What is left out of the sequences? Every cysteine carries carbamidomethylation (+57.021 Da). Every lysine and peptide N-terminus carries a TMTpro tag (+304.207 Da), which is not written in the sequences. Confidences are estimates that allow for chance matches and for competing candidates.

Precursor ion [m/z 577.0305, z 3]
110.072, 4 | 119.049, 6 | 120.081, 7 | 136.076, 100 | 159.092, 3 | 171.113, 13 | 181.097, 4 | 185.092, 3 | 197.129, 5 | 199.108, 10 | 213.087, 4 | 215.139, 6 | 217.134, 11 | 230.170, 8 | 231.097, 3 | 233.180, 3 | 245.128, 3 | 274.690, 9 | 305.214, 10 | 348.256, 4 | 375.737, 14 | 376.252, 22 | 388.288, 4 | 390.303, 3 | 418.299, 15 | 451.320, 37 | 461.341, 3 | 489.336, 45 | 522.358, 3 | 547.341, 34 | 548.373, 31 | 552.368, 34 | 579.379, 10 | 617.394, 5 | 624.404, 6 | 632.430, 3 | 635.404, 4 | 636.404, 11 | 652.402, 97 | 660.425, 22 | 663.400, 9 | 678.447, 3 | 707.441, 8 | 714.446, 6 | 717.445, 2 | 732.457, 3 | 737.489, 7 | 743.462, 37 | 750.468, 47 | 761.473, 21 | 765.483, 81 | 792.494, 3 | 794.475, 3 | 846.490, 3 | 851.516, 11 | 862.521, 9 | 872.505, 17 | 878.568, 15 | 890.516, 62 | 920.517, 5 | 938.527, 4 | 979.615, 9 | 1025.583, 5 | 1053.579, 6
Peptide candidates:
1) AIYLITPTTK - 99%
PTMs: only the fixed ones
Calculated monoisotopic mass: 1728.0683 Da
Precursor error: +0.8 ppm
Share of listed intensity explained: 59%
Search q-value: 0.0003
Protein: Syntaxin-binding protein 3 (STXBP3, A0A9F2QZQ3)
Precursor neutral mass: 1728.070 Da
Residues the ladder does not order: P7-T8
Labelled peaks: {"451.320": "y1", "552.368": "y2", "750.468": "y4", "375.737": "y4^2+", "851.516": "y5", "376.252": "b1", "489.336": "b2", "652.402": "b3", "765.483": "b4", "878.568": "b5", "979.615": "b6", "635.404": "y3-18", "732.457": "y4-18", "348.256": "a1", "461.341": "a2", "624.404": "a3", "737.489": "a4", "171.113": "internal-TP-28", "181.097": "internal-TP-18", "197.129": "internal-IT-18", "199.108": "internal-TP", "215.139": "internal-IT", "136.076": "imm Y", "305.214": "intact tag"}

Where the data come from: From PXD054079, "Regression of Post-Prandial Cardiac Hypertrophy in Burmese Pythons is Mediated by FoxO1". The sample comes from Python bivittatus. The sample: material: heart ventricle tissue; mixed: pooled feeding timepoints (TMT multiplex). Peptides were generated by digestion with trypsin. Instrument: Q Exactive HF-X. The software merged each recognised isotope cluster into one peak at charge 1.